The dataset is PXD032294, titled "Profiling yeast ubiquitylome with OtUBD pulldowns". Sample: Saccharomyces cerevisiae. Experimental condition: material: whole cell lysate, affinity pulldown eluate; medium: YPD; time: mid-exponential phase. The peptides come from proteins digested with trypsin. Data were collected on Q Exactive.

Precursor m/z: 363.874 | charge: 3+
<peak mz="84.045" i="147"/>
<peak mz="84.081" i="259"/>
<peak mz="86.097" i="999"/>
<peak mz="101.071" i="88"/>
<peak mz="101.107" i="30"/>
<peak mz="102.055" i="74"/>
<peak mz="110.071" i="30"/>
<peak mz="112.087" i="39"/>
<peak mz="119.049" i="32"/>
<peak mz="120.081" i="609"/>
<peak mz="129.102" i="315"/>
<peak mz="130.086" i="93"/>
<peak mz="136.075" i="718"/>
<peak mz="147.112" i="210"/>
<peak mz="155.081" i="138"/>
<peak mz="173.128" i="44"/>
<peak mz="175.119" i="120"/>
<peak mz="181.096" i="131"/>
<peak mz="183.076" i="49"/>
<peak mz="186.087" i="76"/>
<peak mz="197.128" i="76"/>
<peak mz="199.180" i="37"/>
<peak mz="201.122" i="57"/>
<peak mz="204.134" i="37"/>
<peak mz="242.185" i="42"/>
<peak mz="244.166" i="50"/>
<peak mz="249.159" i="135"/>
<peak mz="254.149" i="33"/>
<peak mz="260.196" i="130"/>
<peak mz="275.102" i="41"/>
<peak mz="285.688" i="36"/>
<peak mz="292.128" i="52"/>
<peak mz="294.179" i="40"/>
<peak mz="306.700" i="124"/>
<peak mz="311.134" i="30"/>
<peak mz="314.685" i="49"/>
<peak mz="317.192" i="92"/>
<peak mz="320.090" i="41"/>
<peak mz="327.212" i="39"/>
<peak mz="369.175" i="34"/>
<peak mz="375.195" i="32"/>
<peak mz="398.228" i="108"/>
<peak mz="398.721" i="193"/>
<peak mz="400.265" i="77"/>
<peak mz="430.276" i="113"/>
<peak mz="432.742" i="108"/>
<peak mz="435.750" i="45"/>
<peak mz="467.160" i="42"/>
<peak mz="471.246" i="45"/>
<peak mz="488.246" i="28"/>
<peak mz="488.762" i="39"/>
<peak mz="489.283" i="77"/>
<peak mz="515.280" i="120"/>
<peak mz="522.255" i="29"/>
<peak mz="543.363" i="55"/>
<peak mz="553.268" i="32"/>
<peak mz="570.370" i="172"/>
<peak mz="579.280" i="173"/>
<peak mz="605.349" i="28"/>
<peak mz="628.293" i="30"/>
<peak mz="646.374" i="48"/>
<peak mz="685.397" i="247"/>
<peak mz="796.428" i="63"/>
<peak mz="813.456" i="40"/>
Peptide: LYQN(+0.98)GIRPK [0.99]
Calculated mass: 1088.5978 Da
Matched intensity: 55%
Bond coverage: 7 of 8
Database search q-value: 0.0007
Source protein: Ran GTPase-activating protein 1 (RNA1, P11745)
Order taken from the database: G5-I6
Ions assigned: 84.045 Imm-Q-NH3, 84.081 Imm-K-NH3, 86.097 Imm-L/I, 101.071 Imm-Q, 101.107 Imm-K, 112.087 Imm-R-NH3, 129.102 y(1)-H2O, 130.086 y(1)-NH3, 136.075 Imm-Y, 147.112 y(1), 244.166 y(2), 249.159 a(2), 285.688 y(5)++, 292.128 int(YQ), 327.212 int(GIR), 398.721 y(7)-NH3++, 400.265 y(3), 488.762 y(8)++, 570.370 y(5), 685.397 y(6), 796.428 y(7)-NH3, 813.456 y(7)